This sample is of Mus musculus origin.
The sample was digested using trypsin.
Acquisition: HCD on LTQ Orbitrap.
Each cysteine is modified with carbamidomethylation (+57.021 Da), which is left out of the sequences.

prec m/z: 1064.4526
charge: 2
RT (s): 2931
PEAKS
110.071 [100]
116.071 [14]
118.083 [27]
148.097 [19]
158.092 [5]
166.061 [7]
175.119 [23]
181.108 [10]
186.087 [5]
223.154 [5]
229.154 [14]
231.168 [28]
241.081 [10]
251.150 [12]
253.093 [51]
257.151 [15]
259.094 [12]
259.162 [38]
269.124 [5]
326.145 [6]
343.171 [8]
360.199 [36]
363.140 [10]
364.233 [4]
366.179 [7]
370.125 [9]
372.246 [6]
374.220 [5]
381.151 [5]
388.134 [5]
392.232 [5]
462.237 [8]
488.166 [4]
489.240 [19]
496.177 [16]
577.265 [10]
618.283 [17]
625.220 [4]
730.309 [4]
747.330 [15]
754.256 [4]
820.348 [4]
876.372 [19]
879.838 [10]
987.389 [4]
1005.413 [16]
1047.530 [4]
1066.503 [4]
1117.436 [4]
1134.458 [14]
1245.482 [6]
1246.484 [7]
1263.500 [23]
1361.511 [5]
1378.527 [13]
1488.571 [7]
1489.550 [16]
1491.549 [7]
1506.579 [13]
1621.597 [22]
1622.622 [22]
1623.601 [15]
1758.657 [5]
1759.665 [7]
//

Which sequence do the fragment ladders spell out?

The precursor has m/z 1064.4526 and charge 2+, which gives a neutral mass of 2126.891 Da.

y series (read from the C-terminus; start 19.018, water plus a proton):
y1 175.119: +156.101 = R
y3 360.199: +185.080 = a gap (could be A + N, or G + Q, in either order)
y4 489.240: +129.041 = E
y5 618.283: +129.043 = E
y6 747.330: +129.047 = E
y7 876.372: +129.042 = E
y8 1005.413: +129.041 = E
y9 1134.458: +129.045 = E
y10 1263.500: +129.042 = E
y11 1378.527: +115.027 = D
y12 1506.579: +128.052 = Q
y13 1621.597: +115.018 = D
y14 1758.657: +137.060 = H
Step from the last y ion to MH+: 369.24 = unidentified residues

Together the steps give [369.24]HDQDEEEEEEE[185.080]R, with each open stretch written as its mass.

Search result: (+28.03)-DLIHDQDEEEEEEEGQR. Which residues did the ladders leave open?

- (+28.03)-DLI: calculated 369.226, observed 369.24
- GQ: calculated 185.080, observed 185.080
Calculated mass 2126.888 Da; observed 2126.891 Da.

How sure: fairly high
Labelled peaks:
y1: 175.119
y3: 360.199
y4: 489.240
y5: 618.283
y6: 747.330
y7: 876.372
y8: 1005.413
y9: 1134.458
y10: 1263.500
y11: 1378.527
y12: 1506.579
y13: 1621.597
y14: 1758.657
y14++: 879.838
b2: 257.151
y1-NH3: 158.092
y3-NH3: 343.171
y6-NH3: 730.309
y8-H2O: 987.389
y9-NH3: 1117.436
y10-H2O: 1245.482
y10-NH3: 1246.484
y11-NH3: 1361.511
y12-H2O: 1488.571
y12-NH3: 1489.550
b13-NH3: 1622.622
a1: 116.071
a2: 229.154
internal-GQ: 186.087
internal-IH-CO: 223.154
internal-EE-H2O: 241.081
internal-IH: 251.150
internal-HD: 253.093
internal-EE: 259.094
internal-LIH: 364.233
internal-IHD: 366.179
internal-EEE-H2O: 370.125
internal-HDQ: 381.151
internal-EEE: 388.134
internal-DQDE: 488.166
internal-HDQD: 496.177
Imm-H: 110.071
y14 13C: 1759.665